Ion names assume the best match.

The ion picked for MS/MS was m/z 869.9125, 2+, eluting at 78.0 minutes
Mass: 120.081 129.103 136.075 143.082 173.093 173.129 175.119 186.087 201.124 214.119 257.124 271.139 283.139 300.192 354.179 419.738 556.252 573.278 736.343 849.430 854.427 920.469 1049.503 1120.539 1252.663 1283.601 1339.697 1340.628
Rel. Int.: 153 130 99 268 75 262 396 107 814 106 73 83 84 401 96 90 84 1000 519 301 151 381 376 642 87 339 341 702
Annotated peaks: 175.119 y1, 573.278 y4, 736.343 y5, 849.430 y6, 920.469 y7, 1049.503 y8, 1120.539 y9, 1283.601 y10, 1340.628 y11, 143.082 b2, 214.119 b3, 271.139 b4, 556.252 y4-NH3, 186.087 internal-GQ, 257.124 internal-AGQ, 136.075 imm Y
Candidate: AAAGQGYAEALYPWDR
Match probability: 0.99
Modified residues: none
Formula: C79H111N21O24
Calculated monoisotopic mass: 1737.8111 Da
Error: -0.4 ppm
Explained intensity: 67%
Protein's organism: Paracoccus denitrificans
Measured neutral mass: 1737.810 Da
Order not fixed by the main ion series: P13-D15

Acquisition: Species sampled: Paracoccus denitrificans PD1222. Conditions of this sample: strain: PD1222; material: cells; time: mid-exponential phase; extract: SDS lysate, tryptic peptides (SP3). Proteolysis was carried out with trypsin. The spectra were recorded on Q Exactive.